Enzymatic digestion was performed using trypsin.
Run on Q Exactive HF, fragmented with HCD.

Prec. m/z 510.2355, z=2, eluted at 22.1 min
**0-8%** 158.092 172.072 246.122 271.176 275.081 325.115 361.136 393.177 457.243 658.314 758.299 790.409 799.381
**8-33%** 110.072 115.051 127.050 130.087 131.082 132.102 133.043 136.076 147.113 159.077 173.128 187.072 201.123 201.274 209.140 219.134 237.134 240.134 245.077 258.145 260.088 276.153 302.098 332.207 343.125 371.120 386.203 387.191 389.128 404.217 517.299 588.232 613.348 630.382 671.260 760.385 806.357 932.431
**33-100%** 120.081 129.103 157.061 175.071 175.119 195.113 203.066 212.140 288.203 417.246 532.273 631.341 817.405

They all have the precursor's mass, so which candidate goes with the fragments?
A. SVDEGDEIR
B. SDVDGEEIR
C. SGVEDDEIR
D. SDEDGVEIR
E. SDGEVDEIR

Choice E, SDGEVDEIR. Tally of matched b and y ions: 5 for A, 6 for B, 5 for C, 6 for D and 11 for E.

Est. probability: 99%
Assignments:
- y(1)-NH3, 158.09
- internal-GE-CO, 159.08
- a(2), 175.07
- y(1), 175.12
- internal-GE, 187.07
- b(2), 203.07
- internal-DE, 245.08
- b(3), 260.09
- y(2)-NH3, 271.18
- y(2), 288.20
- internal-DGE, 302.10
- a(4), 361.14
- b(4)-H2O, 371.12
- b(4), 389.13
- y(3), 417.25
- y(4), 532.27
- y(5), 631.34
- y(6), 760.39
- y(7), 817.41
- y(8), 932.43